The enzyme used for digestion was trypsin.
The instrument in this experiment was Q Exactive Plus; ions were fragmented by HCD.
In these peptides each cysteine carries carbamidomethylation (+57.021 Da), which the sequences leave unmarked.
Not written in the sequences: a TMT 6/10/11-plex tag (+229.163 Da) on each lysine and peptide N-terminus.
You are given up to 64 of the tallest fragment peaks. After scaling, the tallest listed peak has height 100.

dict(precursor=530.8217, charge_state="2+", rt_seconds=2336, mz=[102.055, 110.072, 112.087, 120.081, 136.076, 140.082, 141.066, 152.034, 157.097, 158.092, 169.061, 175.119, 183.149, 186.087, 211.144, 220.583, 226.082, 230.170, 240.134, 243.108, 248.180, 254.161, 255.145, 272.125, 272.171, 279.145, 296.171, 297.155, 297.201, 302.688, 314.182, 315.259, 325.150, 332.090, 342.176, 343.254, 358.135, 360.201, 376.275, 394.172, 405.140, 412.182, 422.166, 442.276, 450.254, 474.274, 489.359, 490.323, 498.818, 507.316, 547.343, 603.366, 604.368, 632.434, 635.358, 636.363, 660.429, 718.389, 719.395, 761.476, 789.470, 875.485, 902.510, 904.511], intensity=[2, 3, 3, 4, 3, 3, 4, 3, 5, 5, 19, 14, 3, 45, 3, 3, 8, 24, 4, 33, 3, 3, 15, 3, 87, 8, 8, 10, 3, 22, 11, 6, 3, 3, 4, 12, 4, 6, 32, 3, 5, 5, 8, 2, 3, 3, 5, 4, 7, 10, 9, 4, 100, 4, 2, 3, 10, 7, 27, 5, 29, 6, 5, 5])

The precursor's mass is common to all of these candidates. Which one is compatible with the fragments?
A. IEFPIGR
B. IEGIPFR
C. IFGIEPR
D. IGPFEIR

It's C: IFGIEPR. The number of matched b and y ions is 4 for A, 3 for B, 8 for C and 3 for D.

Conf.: 99%
Annotation: 102.06: Imm-E | 112.09: Imm-R-NH3 | 120.08: Imm-F | 158.09: y1-NH3 | 175.12: y1 | 230.17: cleaved tag | 254.16: y2-H2O | 255.15: y2-NH3 | 272.17: y2 | 315.26: a1 | 343.25: b1 | 490.32: b2 | 547.34: b3 | 632.43: a4 | 660.43: b4 | 718.39: y6 | 761.48: a5 | 789.47: b5